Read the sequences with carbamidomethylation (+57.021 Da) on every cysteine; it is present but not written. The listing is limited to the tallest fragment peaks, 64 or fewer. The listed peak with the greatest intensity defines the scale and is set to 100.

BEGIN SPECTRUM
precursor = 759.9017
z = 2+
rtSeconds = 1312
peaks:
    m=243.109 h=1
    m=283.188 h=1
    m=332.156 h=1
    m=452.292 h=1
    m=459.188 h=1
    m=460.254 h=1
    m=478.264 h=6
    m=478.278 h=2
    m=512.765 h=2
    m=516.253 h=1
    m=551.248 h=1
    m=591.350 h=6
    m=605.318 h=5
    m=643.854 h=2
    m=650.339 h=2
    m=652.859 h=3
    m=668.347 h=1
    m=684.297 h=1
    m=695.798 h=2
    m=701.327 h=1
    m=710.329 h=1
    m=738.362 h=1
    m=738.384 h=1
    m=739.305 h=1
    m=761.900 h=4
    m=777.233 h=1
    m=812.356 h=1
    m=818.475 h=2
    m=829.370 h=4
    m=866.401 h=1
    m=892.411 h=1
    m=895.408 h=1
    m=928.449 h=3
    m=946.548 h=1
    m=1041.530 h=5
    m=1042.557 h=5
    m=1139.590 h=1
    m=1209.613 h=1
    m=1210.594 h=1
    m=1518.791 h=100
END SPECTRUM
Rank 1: TNQDNKQVLPAYK (99%)
Theoretical neutral mass: 1517.7838 Da
Backbone bonds with an ion: 6 of 12
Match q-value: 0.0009
Protein's organism: Flavobacterium johnsoniae
Peptide ends: one end was not made by the enzyme
Residues whose order the peaks leave open: T1-D4, N5-K6, P10-A11, Y12-K13
Fragment assignments:
ion	m/z
p	1518.791
y5	591.350
y4	478.264
b11^2+	605.318
b9	1041.530
b7	829.370
b8	928.449
y7	818.475
b9-NH3^2+	512.765
b4	459.188
b6-NH3	684.297
b7-NH3	812.356
y4-H2O	460.254
b11	1209.613
b6	701.327

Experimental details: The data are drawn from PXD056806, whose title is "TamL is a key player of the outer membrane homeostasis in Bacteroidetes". The specimen is from Flavobacterium johnsoniae. Conditions of this sample: medium: CYE medium. Digestion was done with trypsin. Run on timsTOF Pro.